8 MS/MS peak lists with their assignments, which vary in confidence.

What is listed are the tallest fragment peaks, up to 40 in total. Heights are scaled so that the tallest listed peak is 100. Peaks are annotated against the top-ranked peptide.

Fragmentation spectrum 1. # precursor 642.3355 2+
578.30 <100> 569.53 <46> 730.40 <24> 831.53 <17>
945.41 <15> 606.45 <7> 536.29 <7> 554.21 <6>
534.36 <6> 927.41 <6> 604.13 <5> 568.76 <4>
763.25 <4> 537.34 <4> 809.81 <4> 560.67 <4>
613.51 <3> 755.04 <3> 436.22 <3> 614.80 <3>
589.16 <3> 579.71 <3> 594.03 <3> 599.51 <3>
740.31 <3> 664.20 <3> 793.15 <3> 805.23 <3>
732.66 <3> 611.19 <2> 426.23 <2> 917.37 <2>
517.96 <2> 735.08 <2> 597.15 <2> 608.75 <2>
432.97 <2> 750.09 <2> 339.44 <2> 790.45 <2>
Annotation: y10^2 578.30 | y10-H2O^2 569.53 | y6 730.40 | y7 831.53 | y8 945.41 | b6-H2O 536.29 | b6 554.21 | y4 534.36 | y8-H2O 927.41 | b5-NH3 436.22
Best hit: GAPLNTPVTE[+14.0157]DR
Posterior probability: 0.75
Other candidates: GAPLNTPVTED[+14.0157]R (prob. 0.15)

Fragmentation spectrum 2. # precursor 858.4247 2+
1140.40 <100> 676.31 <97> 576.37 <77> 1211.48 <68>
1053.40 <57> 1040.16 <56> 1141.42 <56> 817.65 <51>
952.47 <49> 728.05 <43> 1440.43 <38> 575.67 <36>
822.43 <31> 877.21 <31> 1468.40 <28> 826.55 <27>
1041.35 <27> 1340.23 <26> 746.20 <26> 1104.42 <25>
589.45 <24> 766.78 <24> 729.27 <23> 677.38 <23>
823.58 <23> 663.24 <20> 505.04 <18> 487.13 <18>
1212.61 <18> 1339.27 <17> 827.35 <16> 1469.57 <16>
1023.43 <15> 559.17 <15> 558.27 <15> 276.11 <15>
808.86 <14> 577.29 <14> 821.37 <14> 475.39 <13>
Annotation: y10 1140.40 | y6 676.31 | b5 576.37 | y11 1211.48 | y9 1053.40 | b9 1040.16 | y10 M+1 1141.42 | y8 952.47 | y13 1440.43 | b8 877.21 | b13 1468.40 | b9 M+1 1041.35 | b7-H2O 746.20 | y5 589.45 | y6 M+1 677.38 | b6 663.24 | b4 505.04 | b4-H2O 487.13 | y11 M+1 1212.61 | y12 1339.27 | b13 M+1 1469.57 | b9-NH3 1023.43 | b5-NH3 559.17 | b5-H2O 558.27 | b2 276.11 | b5 M+1 577.29 | y7-H2O 821.37 | y4 475.39
Best hit: [+57.0215]-M[+15.9949]ATQASTLYSNNITK
Posterior probability: 0.60

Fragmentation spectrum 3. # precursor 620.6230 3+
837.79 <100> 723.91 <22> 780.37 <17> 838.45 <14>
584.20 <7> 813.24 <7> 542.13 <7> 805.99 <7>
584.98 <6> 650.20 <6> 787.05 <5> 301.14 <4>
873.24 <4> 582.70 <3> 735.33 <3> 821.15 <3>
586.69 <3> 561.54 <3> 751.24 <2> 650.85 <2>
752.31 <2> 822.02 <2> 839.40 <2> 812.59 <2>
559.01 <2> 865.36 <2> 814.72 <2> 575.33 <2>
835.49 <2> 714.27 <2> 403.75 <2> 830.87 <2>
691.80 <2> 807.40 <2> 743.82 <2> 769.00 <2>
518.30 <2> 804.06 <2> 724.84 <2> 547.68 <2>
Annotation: y13^2 837.79 | y11^2 723.91 | y12^2 780.37 | b3 301.14
Best hit: [+57.0215]-GADIM[+15.9949]YTGTLDC[+57.0215]WRK
Posterior probability: 0.35

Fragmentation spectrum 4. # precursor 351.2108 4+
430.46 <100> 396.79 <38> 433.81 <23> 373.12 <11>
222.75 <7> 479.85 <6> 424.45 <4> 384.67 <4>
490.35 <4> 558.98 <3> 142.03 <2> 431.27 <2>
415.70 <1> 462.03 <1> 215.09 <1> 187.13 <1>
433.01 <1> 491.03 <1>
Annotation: y10^3 430.46 | y9^3 396.79 | y6^2 433.81 | y8^3 373.12 | y3^2 222.75 | b8^2 479.85 | y5^2 384.67 | y7^2 490.35 | y8^2 558.98
Best hit: ITAHLVH[+57.0215]ELRR
Posterior probability: 0.60
Other candidates: ITAHLVHE[+57.0215]LRR (prob. 0.10)

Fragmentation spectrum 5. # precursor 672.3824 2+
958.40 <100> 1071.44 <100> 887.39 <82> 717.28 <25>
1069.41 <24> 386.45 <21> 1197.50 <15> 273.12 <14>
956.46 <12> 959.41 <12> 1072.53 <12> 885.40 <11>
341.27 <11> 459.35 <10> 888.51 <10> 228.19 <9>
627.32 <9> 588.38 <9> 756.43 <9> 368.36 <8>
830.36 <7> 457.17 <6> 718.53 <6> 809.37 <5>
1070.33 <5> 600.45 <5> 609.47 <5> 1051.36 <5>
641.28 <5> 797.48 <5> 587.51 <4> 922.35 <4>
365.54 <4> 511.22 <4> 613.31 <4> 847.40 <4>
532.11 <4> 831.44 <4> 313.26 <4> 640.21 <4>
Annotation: y9 958.40 | y10 1071.44 | y8 887.39 | y6 717.28 | b10 1069.41 | b11 1197.50 | b2 273.12 | b9 956.46 | y9 M+1 959.41 | y10 M+1 1072.53 | b8 885.40 | y4 459.35 | y8 M+1 888.51 | b6 627.32 | y5 588.38 | b7 756.43 | y7 830.36 | b4 457.17 | b10 M+1 1070.33 | y11^2 600.45 | b10-H2O 1051.36 | y7 M+1 831.44
Best hit: [+57.0215]-SKLAGLEEALQK
Posterior probability: 0.80

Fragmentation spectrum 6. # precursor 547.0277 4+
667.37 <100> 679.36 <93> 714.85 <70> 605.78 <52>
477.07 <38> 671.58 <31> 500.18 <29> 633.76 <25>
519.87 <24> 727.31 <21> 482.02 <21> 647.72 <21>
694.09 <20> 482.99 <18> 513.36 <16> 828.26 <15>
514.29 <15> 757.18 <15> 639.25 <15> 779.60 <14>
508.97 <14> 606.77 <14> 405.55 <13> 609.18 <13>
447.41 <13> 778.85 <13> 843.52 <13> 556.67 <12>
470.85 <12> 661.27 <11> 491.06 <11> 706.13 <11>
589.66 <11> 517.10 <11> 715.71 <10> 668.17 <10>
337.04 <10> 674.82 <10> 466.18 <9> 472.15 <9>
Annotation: y17^3 667.37 | y11^2 679.36 | y12^2 714.85 | y10^2 605.78 | y12^3 477.07 | b5 500.18 | y6-NH3 727.31 | b8 828.26 | b7 757.18 | y13^2 778.85 | y14^2 843.52
Best hit: NATNVEQAFMTM[+31.9898]AAEIKKR
Posterior probability: 0.20
Other candidates: NATNVEQAFM[+31.9898]TMAAEIKKR (prob. 0.15)

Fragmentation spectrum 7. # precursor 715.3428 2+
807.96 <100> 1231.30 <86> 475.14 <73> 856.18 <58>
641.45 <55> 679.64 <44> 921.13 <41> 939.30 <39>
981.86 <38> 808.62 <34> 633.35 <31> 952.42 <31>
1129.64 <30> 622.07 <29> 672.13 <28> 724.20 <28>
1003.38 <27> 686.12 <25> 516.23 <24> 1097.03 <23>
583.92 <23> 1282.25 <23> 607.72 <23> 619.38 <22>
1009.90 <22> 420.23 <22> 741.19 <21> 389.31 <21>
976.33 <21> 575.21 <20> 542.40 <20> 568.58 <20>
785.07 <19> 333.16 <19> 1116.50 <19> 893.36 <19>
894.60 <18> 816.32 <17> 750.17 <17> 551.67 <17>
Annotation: b7 807.96 | y10 1231.30 | y7 856.18 | b8-H2O 921.13 | b8 939.30 | y5 622.07 | y8 1003.38 | y6 785.07 | y2 333.16 | y9 1116.50
Best hit: VVDLM[+15.9949]AYMASKE[+57.0215]
Posterior probability: 0.35
Other candidates: VVDLM[+15.9949]AYMASK[+57.0215]E (prob. 0.35)

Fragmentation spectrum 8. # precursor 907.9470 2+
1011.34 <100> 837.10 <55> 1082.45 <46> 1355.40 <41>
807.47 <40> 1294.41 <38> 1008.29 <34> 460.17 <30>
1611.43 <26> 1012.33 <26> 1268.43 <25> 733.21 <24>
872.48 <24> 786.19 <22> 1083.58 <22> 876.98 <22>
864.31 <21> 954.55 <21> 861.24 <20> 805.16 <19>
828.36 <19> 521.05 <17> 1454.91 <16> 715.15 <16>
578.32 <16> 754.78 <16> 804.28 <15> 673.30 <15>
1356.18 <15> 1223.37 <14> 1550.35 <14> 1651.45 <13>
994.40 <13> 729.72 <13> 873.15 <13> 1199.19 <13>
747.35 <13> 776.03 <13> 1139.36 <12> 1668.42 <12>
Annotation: y9 1011.34 | y15^2 837.10 | y10 1082.45 | y12 1355.40 | y7 807.47 | b13 1294.41 | b10 1008.29 | b5 460.17 | y9 M+1 1012.33 | y11 1268.43 | b7 733.21 | y16^2 872.48 | b8-H2O 786.19 | y10 M+1 1083.58 | y8 954.55 | b9 861.24 | y4 521.05 | b7-H2O 715.15 | b8 804.28 | b12 1223.37 | y9-NH3 994.40 | b16 1668.42
Best hit: AAFGLSE[+57.0215]AGFNTAC[+57.0215]LTK
Posterior probability: 0.90
Molecular formula: C79H123N21O26S; Theoretical neutral mass: 1813.8669 Da; Bonds covered: 11 of 16; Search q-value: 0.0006

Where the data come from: The sample was sourced from Mus musculus. The study maps proteins that bind the cardiac ryanodine receptor RyR2 in mouse ventricles and asks how phosphorylation at serine 2814 changes these interactions. Wild-type ventricular lysates were pulled down with anti-RyR2 antibody, IgG isotype control or beads only. Parallel anti-RyR2 pull-downs were done from wild-type, S2814A (non-phosphorylatable) and S2814D (phosphomimetic) knock-in mice. Recorded for this sample: material: heart ventricle lysate. Digestion of the proteins employed trypsin. Fragment spectra were generated by CID and measured on LTQ Orbitrap Discovery. Low-resolution MS/MS; allow 0.5 m/z on fragment masses.